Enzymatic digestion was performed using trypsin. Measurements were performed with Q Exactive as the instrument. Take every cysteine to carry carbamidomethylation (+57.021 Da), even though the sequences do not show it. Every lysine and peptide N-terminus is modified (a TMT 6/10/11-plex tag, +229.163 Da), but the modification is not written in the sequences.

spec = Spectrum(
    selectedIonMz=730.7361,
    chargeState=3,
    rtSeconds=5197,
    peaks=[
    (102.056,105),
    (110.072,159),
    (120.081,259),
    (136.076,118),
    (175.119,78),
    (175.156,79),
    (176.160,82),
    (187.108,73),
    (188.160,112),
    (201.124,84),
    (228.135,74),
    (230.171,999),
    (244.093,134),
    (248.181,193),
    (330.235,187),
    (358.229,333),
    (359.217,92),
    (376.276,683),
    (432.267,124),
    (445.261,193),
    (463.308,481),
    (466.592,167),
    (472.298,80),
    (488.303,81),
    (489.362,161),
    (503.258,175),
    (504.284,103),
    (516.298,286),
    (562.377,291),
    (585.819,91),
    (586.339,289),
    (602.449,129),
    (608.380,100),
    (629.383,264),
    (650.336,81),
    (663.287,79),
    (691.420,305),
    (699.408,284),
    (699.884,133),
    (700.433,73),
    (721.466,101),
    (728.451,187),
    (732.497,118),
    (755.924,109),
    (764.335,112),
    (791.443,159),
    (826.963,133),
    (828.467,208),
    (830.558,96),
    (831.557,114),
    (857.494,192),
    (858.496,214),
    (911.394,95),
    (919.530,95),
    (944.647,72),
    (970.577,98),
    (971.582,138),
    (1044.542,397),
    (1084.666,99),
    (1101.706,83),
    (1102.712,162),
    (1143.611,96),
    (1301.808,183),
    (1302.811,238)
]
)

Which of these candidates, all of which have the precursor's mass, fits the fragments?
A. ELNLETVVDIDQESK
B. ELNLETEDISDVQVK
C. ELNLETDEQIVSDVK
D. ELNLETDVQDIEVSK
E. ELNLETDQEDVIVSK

The answer is ELNLETDVQDIEVSK, option D. Looking at matched b and y ions, we get 6 for A, 5 for B, 6 for C, 11 for D and 8 for E.

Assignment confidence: almost certain, 99%
Ions assigned: y1 = 376.28 | y2 = 463.31 | y3 = 562.38 | y4 = 691.42 | y6 = 919.53 | b1 = 359.22 | b2 = 472.30 | b3 = 586.34 | b5 = 828.47 | b7 = 1044.54 | b8 = 1143.61 | Imm-E = 102.06 | tag ion = 230.17
Likely also present: QSALVELLK, charge 2, m/z 729.97; its peaks: b2 = 445.26 | y2 = 489.36 | b3 = 516.30 | y3 = 602.45 | b4 = 629.38 | b5 = 728.45 | y5 = 830.56 | b6 = 857.49 | b7 = 970.58 | y8 = 1101.71